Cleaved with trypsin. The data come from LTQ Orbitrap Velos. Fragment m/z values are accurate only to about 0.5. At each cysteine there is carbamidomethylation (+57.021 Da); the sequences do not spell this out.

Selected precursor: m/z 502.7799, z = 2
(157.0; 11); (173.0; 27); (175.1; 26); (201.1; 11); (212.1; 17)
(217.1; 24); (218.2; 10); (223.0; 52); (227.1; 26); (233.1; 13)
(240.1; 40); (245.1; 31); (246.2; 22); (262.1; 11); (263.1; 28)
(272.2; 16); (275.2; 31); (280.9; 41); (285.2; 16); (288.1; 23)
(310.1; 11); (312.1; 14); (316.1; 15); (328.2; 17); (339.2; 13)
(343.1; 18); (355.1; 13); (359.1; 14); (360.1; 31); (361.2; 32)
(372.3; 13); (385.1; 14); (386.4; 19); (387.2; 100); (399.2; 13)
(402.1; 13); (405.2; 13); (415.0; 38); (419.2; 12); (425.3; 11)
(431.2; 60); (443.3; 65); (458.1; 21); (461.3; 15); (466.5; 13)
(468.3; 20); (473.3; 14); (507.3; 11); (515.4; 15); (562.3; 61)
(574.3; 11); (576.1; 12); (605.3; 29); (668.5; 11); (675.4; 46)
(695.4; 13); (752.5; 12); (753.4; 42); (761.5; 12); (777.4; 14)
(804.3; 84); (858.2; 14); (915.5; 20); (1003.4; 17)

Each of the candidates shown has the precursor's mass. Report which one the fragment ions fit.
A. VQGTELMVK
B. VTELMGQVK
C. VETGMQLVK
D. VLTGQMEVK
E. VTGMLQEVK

B
For the b and y ions, the match counts are 7 for A, 9 for B, 6 for C, 2 for D and 4 for E.

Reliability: high, 99%
Fragment annotation: 201.1 -> b2, 246.2 -> y2, 312.1 -> b3-H2O, 425.3 -> b4-H2O, 431.2 -> y4, 443.3 -> b4, 562.3 -> y5, 574.3 -> b5, 675.4 -> y6, 804.3 -> y7